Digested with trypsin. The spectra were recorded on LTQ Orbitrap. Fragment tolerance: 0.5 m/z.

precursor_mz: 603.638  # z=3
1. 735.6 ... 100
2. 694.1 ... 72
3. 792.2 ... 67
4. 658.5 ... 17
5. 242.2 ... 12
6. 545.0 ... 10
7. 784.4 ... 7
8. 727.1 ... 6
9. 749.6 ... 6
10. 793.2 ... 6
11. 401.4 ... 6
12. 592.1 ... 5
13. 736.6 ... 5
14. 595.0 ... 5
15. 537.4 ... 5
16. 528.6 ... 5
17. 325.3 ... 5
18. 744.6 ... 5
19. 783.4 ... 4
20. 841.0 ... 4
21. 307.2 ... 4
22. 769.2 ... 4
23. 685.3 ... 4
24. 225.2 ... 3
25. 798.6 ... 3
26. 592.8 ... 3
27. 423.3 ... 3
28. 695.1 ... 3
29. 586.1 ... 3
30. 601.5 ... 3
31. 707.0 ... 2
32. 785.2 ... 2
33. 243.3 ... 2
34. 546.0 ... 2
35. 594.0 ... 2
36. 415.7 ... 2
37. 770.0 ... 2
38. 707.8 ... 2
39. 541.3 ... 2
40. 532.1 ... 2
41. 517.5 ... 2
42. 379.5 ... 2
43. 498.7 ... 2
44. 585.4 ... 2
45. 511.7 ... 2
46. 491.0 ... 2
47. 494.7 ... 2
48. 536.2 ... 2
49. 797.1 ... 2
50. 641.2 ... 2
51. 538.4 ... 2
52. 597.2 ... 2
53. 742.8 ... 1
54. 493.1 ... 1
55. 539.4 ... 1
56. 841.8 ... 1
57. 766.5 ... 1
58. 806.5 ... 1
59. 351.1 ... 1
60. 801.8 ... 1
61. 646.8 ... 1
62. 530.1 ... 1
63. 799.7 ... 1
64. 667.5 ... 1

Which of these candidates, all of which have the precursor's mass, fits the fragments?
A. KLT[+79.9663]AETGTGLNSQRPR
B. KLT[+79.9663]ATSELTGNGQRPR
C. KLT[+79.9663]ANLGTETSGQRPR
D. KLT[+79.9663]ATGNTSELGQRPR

Choice C (KLT[+79.9663]ANLGTETSGQRPR). Matching the b and y ions to the spectrum gives 10 for A, 11 for B, 14 for C and 11 for D.

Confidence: 0.98
Fragment assignments: 242.2 = b2; 325.3 = b3-H3PO4; 423.3 = b3; 545.0 = y10(2+); 601.5 = y11(2+); 658.5 = y12(2+); 694.1 = y13(2+); 735.6 = y14-H3PO4(2+); 792.2 = y15-H3PO4(2+); 841.0 = y15(2+)